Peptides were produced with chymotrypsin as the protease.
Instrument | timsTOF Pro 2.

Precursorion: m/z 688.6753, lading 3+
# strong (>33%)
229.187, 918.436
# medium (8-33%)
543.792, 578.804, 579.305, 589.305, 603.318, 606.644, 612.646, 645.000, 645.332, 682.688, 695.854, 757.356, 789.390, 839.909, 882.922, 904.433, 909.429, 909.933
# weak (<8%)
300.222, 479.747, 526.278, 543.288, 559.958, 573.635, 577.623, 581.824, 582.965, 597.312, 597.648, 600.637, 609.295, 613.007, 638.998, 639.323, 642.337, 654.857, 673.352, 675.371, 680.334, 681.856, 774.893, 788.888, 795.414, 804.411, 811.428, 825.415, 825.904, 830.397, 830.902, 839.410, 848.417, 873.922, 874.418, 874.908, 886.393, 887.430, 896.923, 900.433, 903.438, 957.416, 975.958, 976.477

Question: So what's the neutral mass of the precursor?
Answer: Evaluating 3 × (m/z − 1.00728) gives 2063.004 Da.

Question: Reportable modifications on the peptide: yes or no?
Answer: Yes. Modification entry: acetylation on the N-terminus.

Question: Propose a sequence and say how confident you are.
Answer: [+42.0106]-ADERKDEAKAPHWTSAPL (0.99)

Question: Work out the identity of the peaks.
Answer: y(7) at 811.428; y(17)++ at 975.958; b(5) at 642.337; b(6) at 757.356; b(7) at 886.393; b(8) at 957.416; b(9)++ at 543.288; b(10)++ at 578.804; b(12)++ at 695.854; b(13)++ at 788.888; b(14)++ at 839.410; b(15)++ at 882.922; b(16)++ at 918.436; y(12)-H2O++ at 645.332; b(14)-H2O++ at 830.397; b(14)-NH3++ at 830.902; b(15)-H2O++ at 873.922; b(15)-NH3++ at 874.418; b(16)-H2O++ at 909.429; b(16)-NH3++ at 909.933; p-H2O+++ at 682.688; b(10)++ 13C at 579.305; b(13)++ 13C at 789.390; b(14)++ 13C at 839.909; b(15)-NH3++ 13C at 874.908

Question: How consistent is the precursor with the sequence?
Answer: We calculate m/z 688.6763, so the error is -1.5 ppm.